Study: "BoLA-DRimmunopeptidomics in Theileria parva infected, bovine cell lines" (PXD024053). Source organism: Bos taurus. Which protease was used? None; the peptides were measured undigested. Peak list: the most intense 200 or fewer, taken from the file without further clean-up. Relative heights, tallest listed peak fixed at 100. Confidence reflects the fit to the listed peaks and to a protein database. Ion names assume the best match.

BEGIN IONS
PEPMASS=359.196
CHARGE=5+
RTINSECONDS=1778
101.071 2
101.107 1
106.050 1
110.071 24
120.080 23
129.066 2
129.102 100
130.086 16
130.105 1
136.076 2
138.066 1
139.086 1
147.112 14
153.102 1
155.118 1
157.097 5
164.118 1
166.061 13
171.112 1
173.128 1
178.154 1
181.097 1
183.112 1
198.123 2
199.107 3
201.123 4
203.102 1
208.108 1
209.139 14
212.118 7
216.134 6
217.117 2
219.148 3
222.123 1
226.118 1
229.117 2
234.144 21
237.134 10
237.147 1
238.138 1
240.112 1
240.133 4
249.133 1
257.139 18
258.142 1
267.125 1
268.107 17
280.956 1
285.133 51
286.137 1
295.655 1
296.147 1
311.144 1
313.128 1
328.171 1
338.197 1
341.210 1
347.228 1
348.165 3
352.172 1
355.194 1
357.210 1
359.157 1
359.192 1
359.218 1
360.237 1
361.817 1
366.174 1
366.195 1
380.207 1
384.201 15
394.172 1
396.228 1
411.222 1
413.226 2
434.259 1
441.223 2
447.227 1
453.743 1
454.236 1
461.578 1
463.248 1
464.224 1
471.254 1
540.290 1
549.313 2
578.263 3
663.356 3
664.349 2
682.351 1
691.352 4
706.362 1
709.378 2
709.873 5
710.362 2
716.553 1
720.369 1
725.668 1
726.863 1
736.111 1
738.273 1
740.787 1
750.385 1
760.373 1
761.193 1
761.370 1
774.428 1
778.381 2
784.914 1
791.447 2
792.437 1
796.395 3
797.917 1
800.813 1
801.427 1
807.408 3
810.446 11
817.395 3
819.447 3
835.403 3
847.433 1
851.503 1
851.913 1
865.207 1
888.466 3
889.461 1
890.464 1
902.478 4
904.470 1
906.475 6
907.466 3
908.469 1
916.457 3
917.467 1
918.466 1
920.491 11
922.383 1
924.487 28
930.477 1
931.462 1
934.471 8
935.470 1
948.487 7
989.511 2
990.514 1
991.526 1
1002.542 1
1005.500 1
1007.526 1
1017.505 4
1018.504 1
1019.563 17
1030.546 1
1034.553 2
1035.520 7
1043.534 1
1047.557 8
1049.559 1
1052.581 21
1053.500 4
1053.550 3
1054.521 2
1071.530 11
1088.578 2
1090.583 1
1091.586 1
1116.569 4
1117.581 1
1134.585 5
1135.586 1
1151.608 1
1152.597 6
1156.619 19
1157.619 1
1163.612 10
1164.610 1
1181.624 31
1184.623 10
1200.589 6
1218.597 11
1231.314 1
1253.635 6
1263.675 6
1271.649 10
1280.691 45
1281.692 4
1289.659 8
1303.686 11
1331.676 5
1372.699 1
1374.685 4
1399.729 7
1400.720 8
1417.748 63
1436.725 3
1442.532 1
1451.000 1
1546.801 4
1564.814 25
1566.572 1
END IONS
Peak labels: 129.102 (y(1)-H2O), 1417.748 (y(12)), 285.133 (int. FH), 1280.691 (y(11)), 1181.624 (y(10)), 924.487 (y(8)), 1564.814 (y(13)), 110.071 (imm. H), 120.080 (imm. F), 234.144 (y(2)), 1052.581 (y(9)), 257.139 (int. FH-CO), 130.086 (y(1)-NH3), 384.201 (int. VFH), 147.112 (y(1)), 209.139 (int. HV-CO), 810.446 (y(7)), 237.134 (int. HV), 1163.612 (y(10)-H2O), 1400.720 (y(12)-NH3), 1399.729 (y(12)-H2O), 216.134 (y(2)-H2O), 1263.675 (y(11)-NH3), 906.475 (y(8)-H2O), 157.097 (int. GV), 240.133 (int. EK-H2O), 201.123 (int. SI), 1281.692 (y(11) 13C), 1546.801 (y(13)-H2O), 348.165 (int. HVE-H2O), 907.466 (y(8)-NH3), 129.066 (b(2)), 229.117 (int. VE), 441.223 (int. GVFH), 709.378 (y(12)++), 101.071 (a(2)), 217.117 (y(2)-NH3), 136.076 (imm. Y), 454.236 (y(8)-NH3++), 908.469 (y(8)-NH3 13C), 792.437 (y(7)-H2O), 366.174 (int. HVE), 434.259 (y(4)), 347.228 (y(3)), 471.254 (int. VEKN), 464.224 (int. GRYS), 101.107 (imm. K), 1164.610 (y(10)-H2O 13C), 183.112 (int. SI-H2O), 453.743 (y(8)-H2O++), 258.142 (int. EK), 173.128 (int. SI-CO), 328.171 (b(9)+++), 130.105 (y(1)-H2O 13C), 359.192 (p^5), 357.210 (int. VEK), 238.138 (int. HV 13C), 286.137 (int. FH 13C)
ID: AGVFHVEKNGRYSISK [0.99]
Modified residues: none | Formula: C80H126N24O23 | Explained intensity: 64% | Cleavages seen: 12 of 15 | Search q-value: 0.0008 | Protein: CD44 antigen (CD44, Q29423) | Protein positions: 31-46